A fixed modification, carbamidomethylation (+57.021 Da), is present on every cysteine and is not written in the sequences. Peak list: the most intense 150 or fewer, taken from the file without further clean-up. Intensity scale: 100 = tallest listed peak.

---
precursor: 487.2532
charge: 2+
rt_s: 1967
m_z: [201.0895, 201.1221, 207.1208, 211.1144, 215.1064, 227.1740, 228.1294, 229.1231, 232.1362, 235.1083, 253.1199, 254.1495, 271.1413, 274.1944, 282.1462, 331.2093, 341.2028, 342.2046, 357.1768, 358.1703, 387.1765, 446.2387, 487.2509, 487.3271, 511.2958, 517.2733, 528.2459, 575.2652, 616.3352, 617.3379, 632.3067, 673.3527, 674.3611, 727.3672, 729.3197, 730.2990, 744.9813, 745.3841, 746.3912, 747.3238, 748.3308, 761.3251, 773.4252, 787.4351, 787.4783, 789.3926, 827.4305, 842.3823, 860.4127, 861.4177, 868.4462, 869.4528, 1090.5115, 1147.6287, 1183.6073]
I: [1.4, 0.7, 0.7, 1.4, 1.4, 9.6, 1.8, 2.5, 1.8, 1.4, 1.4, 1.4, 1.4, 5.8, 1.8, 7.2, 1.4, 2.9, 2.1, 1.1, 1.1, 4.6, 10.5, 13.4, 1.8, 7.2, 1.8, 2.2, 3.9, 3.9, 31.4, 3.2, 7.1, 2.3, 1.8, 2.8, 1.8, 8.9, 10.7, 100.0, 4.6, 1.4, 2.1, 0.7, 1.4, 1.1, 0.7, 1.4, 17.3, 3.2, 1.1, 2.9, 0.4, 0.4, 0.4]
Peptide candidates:
1. LLDGEDVGR [99%]
PTMs: none
Monoisotopic mass: 972.4876 Da
Mass error: +4.3 ppm
Share of listed intensity explained: 65%
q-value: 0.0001
Observed mass: 972.492 Da
Residues the ladder does not order: G4-E5, G8-R9
Ions assigned: 232.1362: y2, 331.2093: y3, 446.2387: y4, 632.3067: y6, 747.3238: y7, 860.4127: y8, 227.1740: b2, 342.2046: b3, 215.1064: y4-NH3++, 729.3197: y7-H2O, 730.2990: y7-NH3, 487.2509: prec++, 748.3308: y7 isotope, 861.4177: y8 isotope

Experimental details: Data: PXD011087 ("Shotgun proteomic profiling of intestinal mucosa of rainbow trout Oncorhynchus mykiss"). The sample was obtained from Oncorhynchus mykiss. Conditions of this sample: material: posterior intestinal mucosa; treatment: Yersinia ruckeri biotype 1 (CSF007-82) bath exposure; time: 3 days post exposure; extract: FASP tryptic digest. The digesting enzyme was trypsin. What were the spectra measured on? TripleTOF 5600.